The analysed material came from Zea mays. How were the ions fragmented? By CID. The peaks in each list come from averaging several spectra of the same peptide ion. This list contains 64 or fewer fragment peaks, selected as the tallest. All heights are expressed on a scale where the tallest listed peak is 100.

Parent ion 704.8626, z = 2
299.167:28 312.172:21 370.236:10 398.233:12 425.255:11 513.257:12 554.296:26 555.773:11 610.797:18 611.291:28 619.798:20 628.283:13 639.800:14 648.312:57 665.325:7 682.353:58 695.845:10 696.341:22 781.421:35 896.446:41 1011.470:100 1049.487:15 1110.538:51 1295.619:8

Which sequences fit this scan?
IGQVDDVQELHR, high, 99%

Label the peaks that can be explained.
mz,ion
312.172,y_2 +HR
425.255,y_3 +L
554.296,y_4 +E
682.353,y_5 +Q
781.421,y_6 +V
896.446,y_7 +D
1011.470,y_8 +D
1110.538,y_9 +V
555.773,y_9++
619.798,y_10++ +Q
1295.619,y_11 +G
648.312,y_11++
299.167,b_3 +IGQ
398.233,b_4 +V
513.257,b_5 +D
628.283,b_6 +D
665.325,y_5-NH3
610.797,y_10-H2O++
611.291,y_10-NH3++
639.800,y_11-NH3++
370.236,a_4
695.845,p-H2O++
696.341,p-NH3++